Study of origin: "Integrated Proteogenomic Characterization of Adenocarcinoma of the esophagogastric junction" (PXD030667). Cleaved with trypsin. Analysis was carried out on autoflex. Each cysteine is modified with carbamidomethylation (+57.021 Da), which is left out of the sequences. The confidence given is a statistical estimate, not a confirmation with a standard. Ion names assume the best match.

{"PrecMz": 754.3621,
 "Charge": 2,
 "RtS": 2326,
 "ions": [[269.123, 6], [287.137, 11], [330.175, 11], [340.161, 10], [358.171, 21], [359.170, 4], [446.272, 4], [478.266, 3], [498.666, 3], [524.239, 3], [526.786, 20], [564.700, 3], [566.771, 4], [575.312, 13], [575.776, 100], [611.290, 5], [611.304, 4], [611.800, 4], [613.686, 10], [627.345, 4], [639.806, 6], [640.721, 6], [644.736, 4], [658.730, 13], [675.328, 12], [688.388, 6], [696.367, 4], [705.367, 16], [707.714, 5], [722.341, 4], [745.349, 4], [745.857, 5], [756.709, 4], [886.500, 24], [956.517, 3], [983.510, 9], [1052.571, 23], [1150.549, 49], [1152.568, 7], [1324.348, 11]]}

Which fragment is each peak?
446.272 y4 | 575.312 y5 +E | 688.388 y6 +L | 886.500 y8 +PT | 1150.549 y10 +PS[+79.9663] | 575.776 y10++ | 611.304 y11++ +A | 639.806 y12++ +G | 675.328 y13++ +A | 287.137 b4 | 358.171 b5 +A | 478.266 y9-H3PO4++ | 1052.571 y10-H3PO4 | 526.786 y10-H3PO4++ | 566.771 y10-H2O++ | 269.123 b4-H2O | 340.161 b5-H2O | 524.239 b7-H3PO4 | 722.341 b9-H3PO4 | 330.175 a5 | 705.367 p-H3PO4++ | 745.349 p-H2O++ | 745.857 p-NH3++ | 611.800 y11++ iso1

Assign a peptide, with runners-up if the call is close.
{"ASAGAPS[+79.9663]PTLELASR": "secure"}